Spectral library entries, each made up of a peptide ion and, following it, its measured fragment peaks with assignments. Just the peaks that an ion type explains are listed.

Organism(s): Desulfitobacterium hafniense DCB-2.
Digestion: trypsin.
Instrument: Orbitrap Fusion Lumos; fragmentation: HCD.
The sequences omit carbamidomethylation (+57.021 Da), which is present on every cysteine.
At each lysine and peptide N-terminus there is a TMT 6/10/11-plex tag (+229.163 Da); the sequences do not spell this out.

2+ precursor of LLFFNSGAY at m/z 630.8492
117.066 1 SG-CO internal
120.081 51 immonium F
136.076 28 immonium Y
145.061 6 SG internal
182.082 31 y1
184.072 13 NS-H2O internal
202.083 4 NS internal
216.099 2 SGA internal
230.171 18 tag ion
241.094 3 NSG-H2O internal
253.119 6 y2
259.105 2 NSG internal
262.120 6 FN internal
315.261 9 a1
343.256 34 b1
428.346 6 a2
456.341 58 b2
575.415 12 a3
603.409 100 b3
722.483 12 a4
750.478 48 b4
836.527 4 a5
864.521 17 b5
923.558 4 a6
933.545 1 b6-H2O
951.552 6 b6
980.577 2 a7
990.563 2 b7-H2O
991.549 3 b7-NH3
1008.575 10 b7
1051.616 2 a8
1079.613 2 b8
Confidence in the match: 0.99

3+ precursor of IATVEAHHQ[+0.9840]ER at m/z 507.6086
102.055 10 immonium E
110.072 88 immonium H
158.093 6 y1-NH3
175.120 34 y1
181.109 6 AH-CO internal
209.104 9 AH internal
230.171 19 tag ion
239.115 4 HQ[+0.9840]-CO internal
267.110 14 HQ[+0.9840] internal
275.126 8 HH internal
285.637 28 y4++
304.163 42 y2
315.261 10 a1
343.256 19 b1
354.166 23 y5++
378.143 6 HQ[+0.9840]E-H2O internal
389.685 8 y6++
396.153 4 HQ[+0.9840]E internal
414.294 31 b2
415.196 5 y3-H2O
433.206 35 y3
476.280 3 b7++
487.347 6 a3
497.331 15 b3-H2O
515.342 69 b3
553.239 11 y4-NH3
570.266 100 y4
586.416 8 a4
596.400 11 b4-H2O
614.411 41 b4
690.299 3 y5-NH3
707.325 29 y5
715.459 12 a5
743.454 86 b5
778.362 21 y6
786.496 6 a6
814.491 49 b6
889.395 4 y7-H2O
907.405 17 y7
923.556 5 a7
951.551 8 b7
1006.474 6 y8
1107.521 4 y9
1108.524 4 y9 13C
1178.559 7 y10
1179.562 7 y10 13C
Confidence in the match: 0.99